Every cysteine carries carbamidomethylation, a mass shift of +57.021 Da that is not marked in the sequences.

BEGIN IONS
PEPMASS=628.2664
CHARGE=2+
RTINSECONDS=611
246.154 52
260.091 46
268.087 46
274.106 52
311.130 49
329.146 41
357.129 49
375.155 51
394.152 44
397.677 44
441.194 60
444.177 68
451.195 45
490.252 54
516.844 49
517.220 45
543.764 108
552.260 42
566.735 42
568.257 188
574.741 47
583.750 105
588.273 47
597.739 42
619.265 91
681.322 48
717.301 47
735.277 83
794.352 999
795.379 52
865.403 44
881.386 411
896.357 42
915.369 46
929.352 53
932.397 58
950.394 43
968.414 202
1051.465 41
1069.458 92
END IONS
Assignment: ADTSSPEEEYK - 99%
Modified residues: none | Molecular formula: C52H78N12O24 | Monoisotopic mass: 1254.5252 Da | Error: -5.5 ppm | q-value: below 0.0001 | Protein: Nck-associated protein 1-like (NCKAP1L, P55160) | Position in protein: 985-995
Identified fragments: {"y6²⁺": 397.68, "y7²⁺": 441.19, "y4": 568.26, "prec-H2O²⁺": 619.27, "y6": 794.35, "y7": 881.39, "y8-H2O": 950.39, "y8": 968.41, "y9": 1069.46}

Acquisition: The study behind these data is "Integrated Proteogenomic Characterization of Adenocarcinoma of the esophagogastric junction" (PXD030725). Material from Homo sapiens was analysed. Experimental condition: material: esophagogastric junction tissue. The protein sample was treated with trypsin for digestion. Acquisition was done on autoflex.